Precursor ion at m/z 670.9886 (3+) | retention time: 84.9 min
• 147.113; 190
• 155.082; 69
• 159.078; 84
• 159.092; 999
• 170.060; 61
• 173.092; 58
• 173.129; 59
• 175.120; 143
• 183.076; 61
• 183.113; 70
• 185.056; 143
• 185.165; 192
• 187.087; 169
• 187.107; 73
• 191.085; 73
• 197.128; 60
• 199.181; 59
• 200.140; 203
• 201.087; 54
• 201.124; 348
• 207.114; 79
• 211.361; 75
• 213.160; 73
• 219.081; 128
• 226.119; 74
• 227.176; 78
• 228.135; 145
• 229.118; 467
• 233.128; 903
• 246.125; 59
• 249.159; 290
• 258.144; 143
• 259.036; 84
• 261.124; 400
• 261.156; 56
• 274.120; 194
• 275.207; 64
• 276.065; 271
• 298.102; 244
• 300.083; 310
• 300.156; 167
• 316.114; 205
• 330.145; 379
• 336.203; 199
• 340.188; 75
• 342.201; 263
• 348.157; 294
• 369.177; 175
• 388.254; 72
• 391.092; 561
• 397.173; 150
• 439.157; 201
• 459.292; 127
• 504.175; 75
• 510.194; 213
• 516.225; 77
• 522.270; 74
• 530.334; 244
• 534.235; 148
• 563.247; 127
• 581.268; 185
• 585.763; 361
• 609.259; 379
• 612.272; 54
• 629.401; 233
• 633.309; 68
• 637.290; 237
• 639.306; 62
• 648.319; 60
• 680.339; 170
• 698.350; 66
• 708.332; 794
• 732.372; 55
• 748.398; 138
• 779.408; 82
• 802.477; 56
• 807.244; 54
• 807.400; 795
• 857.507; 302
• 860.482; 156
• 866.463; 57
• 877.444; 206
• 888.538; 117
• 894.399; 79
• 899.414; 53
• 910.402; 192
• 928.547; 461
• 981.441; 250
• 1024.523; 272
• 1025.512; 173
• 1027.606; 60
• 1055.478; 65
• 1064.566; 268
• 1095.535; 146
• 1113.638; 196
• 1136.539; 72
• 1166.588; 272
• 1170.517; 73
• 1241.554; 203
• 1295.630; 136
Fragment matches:
y1+: 147.11
y2+: 275.21
y6+: 748.40
y7+: 877.44
y10+: 1166.59
y11+: 1295.63
y11++: 648.32
b2+: 276.07
b3+: 391.09
b4+: 504.18
Leading candidate: DC[+57.0215]DLIVEAAFEDMQVKK, probability 0.90
PTMs: carbamidomethylation on C2
Theoretical neutral mass: 2009.9438 Da
Error: +0.1 ppm
Share of listed intensity explained: 10%
Bond coverage: 9 of 16
Neutral mass: 2009.944 Da

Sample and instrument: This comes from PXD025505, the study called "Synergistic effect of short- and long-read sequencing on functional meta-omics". Recorded for this sample: organism: human gut metagenome; material: feces; clinical group: healthy; extract: protein fraction from sequential DNA/RNA/protein extraction, in-gel tryptic digest. Proteolysis was carried out with trypsin. Instrument | Q Exactive HF.